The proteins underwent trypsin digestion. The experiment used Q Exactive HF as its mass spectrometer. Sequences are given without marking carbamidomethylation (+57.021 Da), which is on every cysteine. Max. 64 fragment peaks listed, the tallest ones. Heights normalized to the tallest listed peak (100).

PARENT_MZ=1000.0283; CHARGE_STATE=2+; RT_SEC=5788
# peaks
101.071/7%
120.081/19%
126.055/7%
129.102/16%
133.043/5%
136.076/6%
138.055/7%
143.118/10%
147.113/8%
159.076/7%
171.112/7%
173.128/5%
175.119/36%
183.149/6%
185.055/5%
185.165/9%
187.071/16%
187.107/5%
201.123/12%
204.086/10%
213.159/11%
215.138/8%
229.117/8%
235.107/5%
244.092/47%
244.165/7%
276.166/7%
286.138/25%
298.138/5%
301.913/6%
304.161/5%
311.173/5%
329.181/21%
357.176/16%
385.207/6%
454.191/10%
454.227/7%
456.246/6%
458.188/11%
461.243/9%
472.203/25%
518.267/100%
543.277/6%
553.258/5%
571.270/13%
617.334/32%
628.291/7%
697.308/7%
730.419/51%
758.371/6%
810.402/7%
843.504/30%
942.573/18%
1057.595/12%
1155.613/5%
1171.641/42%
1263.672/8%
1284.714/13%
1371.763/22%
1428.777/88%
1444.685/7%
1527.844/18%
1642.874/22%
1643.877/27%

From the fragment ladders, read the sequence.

Neutral precursor mass: 1998.042 Da, from m/z 1000.0283 at charge 2+.

y series, reading in from the C-terminus, initial value water plus a proton (19.018):
y1 175.119: +156.101 = R
y2 276.166: +101.047 = T
y4 461.243: +185.077 = a mass that would fit A + N, or G + Q
y5 518.267: +57.024 = G
y6 617.334: +99.067 = V
y7 730.419: +113.085 = L/I
y8 843.504: +113.085 = L/I
y9 942.573: +99.069 = V
y10 1057.595: +115.022 = D
y11 1171.641: +114.046 = N
y12 1284.714: +113.073 = L/I
y13 1371.763: +87.049 = S
y14 1428.777: +57.014 = G
y15 1527.844: +99.067 = V
y16 1642.874: +115.030 = D
Spacing between the final y ion and MH+: 356.18 = an open gap

The b ladder begins at 1.007 (a proton) and is read from the N-terminus:
b? 187.071: +186.064 = a mass that would fit W, or A + D, or E + G
b? 244.092: +57.021 = G
b? 357.176: +113.084 = L/I
b? 472.203: +115.027 = D
b? 571.270: +99.067 = V
b? 628.291: +57.021 = G

What the steps support is [186.064]GLDVGSLNDVLLVG[185.077]TR; they leave the rest open. L = Leu or Ile.

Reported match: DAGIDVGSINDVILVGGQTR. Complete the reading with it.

186.064: DA, 186.064 by calculation
185.077: GQ, 185.080 by calculation
Its calculated mass is 1998.038 Da, and the precursor gives 1998.042.

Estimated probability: 0.99
Peaks accounted for: imm(Q) at 101.071 | internal GI-CO at 143.118 | a2 at 159.076 | internal GI at 171.112 | internal SI-CO at 173.128 | y1 at 175.119 | internal VI-CO at 185.165 | b2 at 187.071 | internal SI at 201.123 | internal VI at 213.159 | internal ID at 229.117 | b3 at 244.092 | y2 at 276.166 | internal GID at 286.138 | a4 at 329.181 | b4 at 357.176 | internal GIDV at 385.207 | b5-H2O at 454.191 | y4 at 461.243 | b5 at 472.203 | y5 at 518.267 | a6 at 543.277 | b6-H2O at 553.258 | b6 at 571.270 | y6 at 617.334 | b7 at 628.291 | b8-H2O at 697.308 | y7 at 730.419 | b9-H2O at 810.402 | y8 at 843.504 | y9 at 942.573 | y10 at 1057.595 | y11 at 1171.641 | y12 at 1284.714 | y13 at 1371.763 | y14 at 1428.777 | y15 at 1527.844 | y16 at 1642.874 | y16 isotope at 1643.877